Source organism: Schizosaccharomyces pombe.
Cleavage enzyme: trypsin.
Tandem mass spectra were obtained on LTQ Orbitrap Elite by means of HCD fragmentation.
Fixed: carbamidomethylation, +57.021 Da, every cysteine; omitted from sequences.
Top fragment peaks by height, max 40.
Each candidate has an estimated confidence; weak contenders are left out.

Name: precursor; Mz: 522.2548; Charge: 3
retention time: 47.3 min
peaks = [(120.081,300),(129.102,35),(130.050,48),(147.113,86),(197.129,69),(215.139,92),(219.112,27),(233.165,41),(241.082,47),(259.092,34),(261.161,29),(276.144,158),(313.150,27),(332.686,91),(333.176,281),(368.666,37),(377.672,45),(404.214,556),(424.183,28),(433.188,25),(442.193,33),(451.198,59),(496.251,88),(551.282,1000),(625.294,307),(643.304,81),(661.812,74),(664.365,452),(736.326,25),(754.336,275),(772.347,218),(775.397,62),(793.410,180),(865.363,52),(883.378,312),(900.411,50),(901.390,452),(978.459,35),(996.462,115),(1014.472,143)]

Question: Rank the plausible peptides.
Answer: EIRDEEQ[Deamidated]LFAGEK (0.99)

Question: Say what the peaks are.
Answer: y5 at 551.282, y4 at 404.214, y6 at 664.365, b7 at 901.390, b7-H2O at 883.378, b5-H2O at 625.294, immonium F at 120.081, y3 at 333.176, b6-H2O at 754.336, b6 at 772.347, y7 at 793.410, y5++ at 276.144, b8 at 1014.472, b8-H2O at 996.462, a2 at 215.139, y6++ at 332.686, b4-H2O at 496.251, y1 at 147.113, b5 at 643.304, y11++ at 661.812, y7-H2O at 775.397, b7++ at 451.198, int(EE-H2O) at 241.082, b6-H2O++ at 377.672, int(LF-CO) at 233.165, y1-H2O at 129.102, int(EE) at 259.092, b7-H2O++ at 442.193, int(LF) at 261.161, b5-H2O++ at 313.150, int(FA) at 219.112

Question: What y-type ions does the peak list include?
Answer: y1, y3, y4, y5, y6, y7 and y11.

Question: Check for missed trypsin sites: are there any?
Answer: 1 in total, after R3.

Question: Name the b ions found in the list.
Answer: b5, b6, b7 and b8.

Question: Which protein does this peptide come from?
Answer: Pre-mRNA-splicing factor ATP-dependent RNA helicase-like protein cdc28 (cdc28, Q10752), residues 258 to 270.